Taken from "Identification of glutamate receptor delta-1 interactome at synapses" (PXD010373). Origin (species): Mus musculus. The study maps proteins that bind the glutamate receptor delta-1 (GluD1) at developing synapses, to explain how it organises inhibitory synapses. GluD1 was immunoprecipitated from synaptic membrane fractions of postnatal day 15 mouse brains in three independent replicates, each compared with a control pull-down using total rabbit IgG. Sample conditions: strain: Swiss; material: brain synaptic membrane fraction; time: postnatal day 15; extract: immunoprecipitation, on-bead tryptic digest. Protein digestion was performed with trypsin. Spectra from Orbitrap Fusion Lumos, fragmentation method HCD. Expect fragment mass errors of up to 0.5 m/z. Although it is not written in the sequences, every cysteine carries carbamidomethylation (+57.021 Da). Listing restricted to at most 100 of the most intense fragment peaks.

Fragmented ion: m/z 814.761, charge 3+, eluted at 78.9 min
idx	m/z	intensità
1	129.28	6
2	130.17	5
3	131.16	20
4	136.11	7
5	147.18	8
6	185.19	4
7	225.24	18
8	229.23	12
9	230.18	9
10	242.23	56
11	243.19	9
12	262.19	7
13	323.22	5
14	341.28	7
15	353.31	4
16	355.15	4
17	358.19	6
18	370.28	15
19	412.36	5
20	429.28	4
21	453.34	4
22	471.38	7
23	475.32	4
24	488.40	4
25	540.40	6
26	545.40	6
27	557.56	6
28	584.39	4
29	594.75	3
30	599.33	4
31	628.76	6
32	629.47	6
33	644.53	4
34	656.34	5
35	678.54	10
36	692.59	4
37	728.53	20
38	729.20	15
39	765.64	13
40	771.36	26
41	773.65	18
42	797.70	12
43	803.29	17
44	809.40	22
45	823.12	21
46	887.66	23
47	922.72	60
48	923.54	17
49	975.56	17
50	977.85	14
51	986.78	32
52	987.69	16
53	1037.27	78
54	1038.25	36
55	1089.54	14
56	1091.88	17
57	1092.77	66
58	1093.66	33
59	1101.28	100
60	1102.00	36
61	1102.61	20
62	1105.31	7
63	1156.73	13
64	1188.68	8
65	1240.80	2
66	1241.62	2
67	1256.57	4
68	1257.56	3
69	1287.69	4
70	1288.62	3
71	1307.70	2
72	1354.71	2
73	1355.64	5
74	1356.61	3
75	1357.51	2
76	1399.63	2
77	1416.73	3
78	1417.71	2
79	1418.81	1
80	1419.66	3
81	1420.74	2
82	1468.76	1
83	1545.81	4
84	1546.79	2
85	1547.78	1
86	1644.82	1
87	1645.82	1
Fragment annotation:
m/z 147.18: y1
m/z 262.19: y2
m/z 475.32: y4
m/z 1089.54: y9
m/z 545.40: y9++
m/z 1188.68: y10
m/z 594.75: y10++
m/z 1287.69: y11
m/z 644.53: y11++
m/z 1416.73: y12
m/z 1545.81: y13
m/z 773.65: y13++
m/z 1644.82: y14
m/z 823.12: y14++
m/z 922.72: y16++
m/z 986.78: y17++
m/z 1037.27: y18++
m/z 1101.28: y19++
m/z 242.23: b2
m/z 370.28: b3
m/z 471.38: b4
m/z 599.33: b5
m/z 1468.76: b13
m/z 728.53: y19-H2O+++
m/z 225.24: b2-NH3
m/z 353.31: b3-NH3
m/z 453.34: b4-H2O
m/z 975.56: b17-H2O++
m/z 977.85: y17-H2O++ or y17-NH3++
m/z 1288.62: y11 M+1
m/z 1417.71: y12 M+1
m/z 1546.79: y13 M+1
m/z 1645.82: y14 M+1
Ranked matches: {"LQQTQAQVEEVVDIMRVNVDK": "99%"}
Theoretical neutral mass: 2441.2584 Da; Intensity explained: 49%; Bond coverage: 14 of 20; Source protein: Vesicle-associated membrane protein 1 (Vamp1, Q62442); Precursor neutral mass: 2441.261 Da